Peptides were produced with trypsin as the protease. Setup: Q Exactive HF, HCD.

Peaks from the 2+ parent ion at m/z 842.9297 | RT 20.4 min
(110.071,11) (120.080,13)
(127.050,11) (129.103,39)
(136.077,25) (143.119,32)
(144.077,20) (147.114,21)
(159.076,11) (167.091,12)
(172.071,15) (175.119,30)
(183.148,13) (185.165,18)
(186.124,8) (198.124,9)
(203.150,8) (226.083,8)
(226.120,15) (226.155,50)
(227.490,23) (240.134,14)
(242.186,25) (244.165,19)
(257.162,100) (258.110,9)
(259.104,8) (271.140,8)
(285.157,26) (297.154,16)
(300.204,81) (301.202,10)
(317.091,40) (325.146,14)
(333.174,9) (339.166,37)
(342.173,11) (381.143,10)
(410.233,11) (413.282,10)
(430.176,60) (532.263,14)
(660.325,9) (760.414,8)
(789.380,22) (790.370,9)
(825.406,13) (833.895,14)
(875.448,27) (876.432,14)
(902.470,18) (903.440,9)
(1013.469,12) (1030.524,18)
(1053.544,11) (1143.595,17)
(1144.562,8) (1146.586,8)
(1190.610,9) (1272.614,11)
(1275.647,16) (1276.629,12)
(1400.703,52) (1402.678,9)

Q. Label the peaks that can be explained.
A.
  129.10 y1-H2O
  144.08 a1
  147.11 y1
  172.07 b1
  257.16 a2
  258.11 int GAE
  271.14 int AQA
  285.16 b2
  325.15 b3-NH3
  333.17 y3
  342.17 b3
  532.26 y5
  660.33 y6
  789.38 y7
  902.47 y8
  1030.52 y9
  1143.60 y10
  1400.70 y13

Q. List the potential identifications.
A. [Carbamidomethyl]-NIGAELQIEQAQADK 0.85; else anything else 0.15

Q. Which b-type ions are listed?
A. b1, b2 and b3.

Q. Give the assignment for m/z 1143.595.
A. m/z 1143.595 is y10: the last 10 residues (LQIEQAQADK), charge 1+.

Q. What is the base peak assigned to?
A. Ion a2 is the peak at m/z 257.162: the first 2 residues (NI), charge 1+, minus CO.